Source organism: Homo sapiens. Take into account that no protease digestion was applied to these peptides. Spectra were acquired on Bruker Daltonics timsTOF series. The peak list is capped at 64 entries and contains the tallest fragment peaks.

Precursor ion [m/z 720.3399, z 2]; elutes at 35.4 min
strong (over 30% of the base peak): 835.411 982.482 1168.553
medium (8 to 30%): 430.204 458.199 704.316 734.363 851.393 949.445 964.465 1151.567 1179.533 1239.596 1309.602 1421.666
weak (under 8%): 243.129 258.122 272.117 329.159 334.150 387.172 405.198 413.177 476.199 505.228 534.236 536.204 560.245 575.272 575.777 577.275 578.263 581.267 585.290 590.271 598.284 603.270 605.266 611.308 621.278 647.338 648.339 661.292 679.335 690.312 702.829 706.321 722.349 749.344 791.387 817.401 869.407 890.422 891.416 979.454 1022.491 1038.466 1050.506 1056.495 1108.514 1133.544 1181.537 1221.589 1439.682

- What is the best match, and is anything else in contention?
  AEAWFTSRTEEL
Assignment confidence: 99%
Other contenders: none

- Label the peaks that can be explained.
  647.34 -> y5; 734.36 -> y6 +S; 835.41 -> y7 +T; 982.48 -> y8 +F; 1168.55 -> y9 +W; 1239.60 -> y10 +A; 272.12 -> b3 +AEA; 458.20 -> b4 +W; 605.27 -> b5 +F; 706.32 -> b6 +T; 949.45 -> b8 +SR; 1050.51 -> b9 +T; 1179.53 -> b10 +E; 590.27 -> b10++; 243.13 -> y2-H2O; 817.40 -> y7-H2O; 964.47 -> y8-H2O; 575.78 -> y9-H2O++; 1221.59 -> y10-H2O; 581.27 -> b10-H2O++; 430.20 -> a4; 577.28 -> a5; 1022.49 -> a9; 1439.68 -> prec; 258.12 -> internal AW; 334.15 -> internal WF; 534.24 -> internal EAWF

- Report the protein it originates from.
  Keratin, type I cytoskeletal 19 (KRT19, P08727), residues 267 to 278.

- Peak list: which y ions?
  y5, y6, y7, y8, y9 and y10.